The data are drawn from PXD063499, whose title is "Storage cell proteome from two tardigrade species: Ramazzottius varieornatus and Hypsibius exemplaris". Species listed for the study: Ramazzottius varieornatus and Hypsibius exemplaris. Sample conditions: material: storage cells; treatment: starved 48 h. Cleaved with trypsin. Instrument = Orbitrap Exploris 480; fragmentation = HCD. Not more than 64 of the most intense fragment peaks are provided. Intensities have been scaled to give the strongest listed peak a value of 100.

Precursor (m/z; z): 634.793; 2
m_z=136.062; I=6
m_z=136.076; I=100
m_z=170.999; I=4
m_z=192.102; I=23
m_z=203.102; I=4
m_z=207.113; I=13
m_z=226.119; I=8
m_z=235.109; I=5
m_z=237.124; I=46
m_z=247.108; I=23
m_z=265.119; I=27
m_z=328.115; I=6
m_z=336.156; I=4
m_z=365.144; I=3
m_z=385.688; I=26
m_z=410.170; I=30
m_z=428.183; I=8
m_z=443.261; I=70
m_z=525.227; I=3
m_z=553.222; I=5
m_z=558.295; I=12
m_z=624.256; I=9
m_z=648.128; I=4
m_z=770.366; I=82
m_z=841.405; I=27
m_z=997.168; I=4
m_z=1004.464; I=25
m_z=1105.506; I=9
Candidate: YTYAPDDPQAK (99%)
Mods: none
Elemental formula: C57H81N13O20
Share of listed intensity explained: 90%
Bond coverage: 6 of 10
Species: Ramazzottius varieornatus
Cleavage: one end was not made by the enzyme
Matched peaks: 136.076: immonium Y | 770.366: y(7) | 443.261: y(4) | 237.124: a(2) | 410.170: b(3)-H2O | 265.119: b(2) | 841.405: y(8) | 385.688: y(7)(2+) | 1004.464: y(9) | 247.108: b(2)-H2O | 207.113: int YA-CO | 558.295: y(5) | 1105.506: y(10) | 226.119: int PQ | 428.183: b(3) | 328.115: int PDD | 235.109: int YA | 553.222: int PDDPQ | 336.156: int TYA